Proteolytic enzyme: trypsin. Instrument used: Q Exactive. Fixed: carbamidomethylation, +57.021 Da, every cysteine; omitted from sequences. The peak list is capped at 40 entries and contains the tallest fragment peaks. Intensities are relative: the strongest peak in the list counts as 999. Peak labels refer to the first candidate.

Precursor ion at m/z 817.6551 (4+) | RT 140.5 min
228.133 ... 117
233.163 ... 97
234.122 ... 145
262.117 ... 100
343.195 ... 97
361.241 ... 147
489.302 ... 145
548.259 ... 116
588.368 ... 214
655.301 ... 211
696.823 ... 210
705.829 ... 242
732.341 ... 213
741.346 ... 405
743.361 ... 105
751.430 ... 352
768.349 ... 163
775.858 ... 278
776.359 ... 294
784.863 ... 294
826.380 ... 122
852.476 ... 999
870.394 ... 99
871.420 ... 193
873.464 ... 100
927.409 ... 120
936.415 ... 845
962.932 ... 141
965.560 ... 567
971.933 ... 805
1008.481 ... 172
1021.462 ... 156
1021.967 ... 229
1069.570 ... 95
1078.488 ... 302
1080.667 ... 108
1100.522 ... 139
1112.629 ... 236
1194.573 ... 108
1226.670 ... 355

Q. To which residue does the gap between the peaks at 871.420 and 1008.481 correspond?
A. Measured gap 137.061 versus residue mass 137.059: a match to histidine (H).

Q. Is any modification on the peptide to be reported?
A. No modifications to list.

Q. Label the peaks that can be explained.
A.
228.13: internal VQ
234.12: internal NF-CO
262.12: internal NF
343.20: internal QTL
361.24: y3
489.30: y4
548.26: b9++
588.37: y5
655.30: b11++
696.82: b12-H2O++
705.83: b12++
732.34: b13-H2O++
741.35: b13++
743.36: b6
751.43: y6
768.35: b21+++
775.86: b14-H2O++
776.36: b14-H2O++ isotope
784.86: b14++
826.38: b15-H2O++
852.48: y7
870.39: b16-NH3++
871.42: b7
927.41: b17-H2O++
936.42: b17++
962.93: b18-H2O++
965.56: y8
971.93: b18++
1008.48: b8
1021.46: b19++
1021.97: b19++ isotope
1078.49: b20++
1112.63: y9
1194.57: b10
1226.67: y10

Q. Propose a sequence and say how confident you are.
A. SRQELEQHSVDTASTSDAVNFITYVQTLK
Estimated confidence: 99%
Not ruled out: none

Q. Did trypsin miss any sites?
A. 1 missed, following R2.

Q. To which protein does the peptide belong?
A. Cytoplasmic dynein 1 heavy chain 1 (DYNC1H1, A0A671V6I0), residues 1147 to 1175.